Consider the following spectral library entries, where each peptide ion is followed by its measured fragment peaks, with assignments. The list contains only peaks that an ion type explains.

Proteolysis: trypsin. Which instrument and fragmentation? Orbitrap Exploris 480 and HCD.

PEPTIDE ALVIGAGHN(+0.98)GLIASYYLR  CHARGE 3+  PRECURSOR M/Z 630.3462
136.075	31	immonium Y
157.134	100	a2
175.119	62	y1
185.129	100	b2
199.181	98	int. LI-CO
227.175	53	int. LI
284.197	31	b3
341.219	35	int. VIGA
701.364	34	y5
746.882	44	y14^2
772.400	52	y6
803.422	36	y15^2
852.958	19	y16^2
885.483	26	y7
1055.591	41	y9
1170.620	74	y10
ID confidence: 99%

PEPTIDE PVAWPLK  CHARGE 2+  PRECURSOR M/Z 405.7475
129.102	60	y1-H2O
130.086	38	y1-NH3
147.113	77	y1
159.092	13	immonium W
169.134	92	a2
197.128	33	b2
260.197	23	y2
268.165	20	b3
357.250	100	y3
426.252	12	a4
454.243	15	b4
543.327	17	y4
614.368	32	y5
ID confidence: 98%